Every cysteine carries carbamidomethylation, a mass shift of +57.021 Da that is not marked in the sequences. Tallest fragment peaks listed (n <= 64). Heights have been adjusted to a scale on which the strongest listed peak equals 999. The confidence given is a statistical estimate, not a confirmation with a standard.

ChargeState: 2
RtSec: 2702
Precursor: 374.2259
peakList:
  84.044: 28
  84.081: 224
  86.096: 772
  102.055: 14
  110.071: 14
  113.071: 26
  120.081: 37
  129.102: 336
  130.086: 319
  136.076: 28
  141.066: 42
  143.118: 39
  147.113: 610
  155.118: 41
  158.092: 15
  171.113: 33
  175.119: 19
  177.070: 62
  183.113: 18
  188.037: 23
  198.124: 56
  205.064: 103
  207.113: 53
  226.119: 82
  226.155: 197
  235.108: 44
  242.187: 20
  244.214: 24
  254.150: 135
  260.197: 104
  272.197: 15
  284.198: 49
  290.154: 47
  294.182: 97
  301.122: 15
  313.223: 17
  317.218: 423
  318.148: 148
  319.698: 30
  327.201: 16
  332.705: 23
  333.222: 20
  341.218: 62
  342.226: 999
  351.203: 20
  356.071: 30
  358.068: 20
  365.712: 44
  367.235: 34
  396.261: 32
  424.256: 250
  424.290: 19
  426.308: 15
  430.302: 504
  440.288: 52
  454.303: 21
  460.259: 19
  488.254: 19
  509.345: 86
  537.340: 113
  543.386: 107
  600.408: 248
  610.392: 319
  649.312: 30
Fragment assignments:
| m/z | ion |
|---|---|
| 147.113 | y1 +K |
| 260.197 | y2 +I |
| 317.218 | y3 +G |
| 430.302 | y4 +I |
| 543.386 | y5 +I |
| 272.197 | y5++ |
| 600.408 | y6 +G |
| 205.064 | b2 +M(ox)G |
| 318.148 | b3 +I |
| 488.254 | b5 +IG |
| 129.102 | y1-H2O |
| 130.086 | y1-NH3 |
| 242.187 | y2-H2O |
| 141.066 | b2-CH4SO |
| 254.150 | b3-CH4SO |
| 367.235 | b4-CH4SO |
| 424.256 | b5-CH4SO |
| 537.340 | b6-CH4SO |
| 177.070 | a2 |
| 290.154 | a3 |
| 460.259 | a5 |
| 342.226 | precursor-CH4SO++ |
| 365.712 | precursor-NH3++ |
| 143.118 | int GI-CO |
| 171.113 | int GI |
| 284.198 | int GII |
| 341.218 | int GIIG |
| 84.081 | immonium K-NH3 |
| 86.096 | immonium L/I |
What it could be:
1. M(ox)GIIGIK (prob. 0.99)
Theoretical neutral mass: 746.4360 Da; Species: Entamoeba histolytica; Measured neutral mass: 746.437 Da; Residues the ladder does not order: none

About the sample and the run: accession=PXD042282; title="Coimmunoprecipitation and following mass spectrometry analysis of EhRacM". Source species: Entamoeba histolytica HM-1:IMSS. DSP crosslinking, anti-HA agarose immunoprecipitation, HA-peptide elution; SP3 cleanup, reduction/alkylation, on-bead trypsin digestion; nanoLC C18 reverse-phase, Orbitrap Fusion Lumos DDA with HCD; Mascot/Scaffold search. Conditions of this sample: strain: HM-1:IMSS; material: trophozoites; genotype: HA-EhRacM overexpression; treatment: DSP crosslinking; medium: BIS medium; extract: anti-HA co-immunoprecipitation eluate. Digest: trypsin. The measurements were made on Orbitrap Fusion Lumos.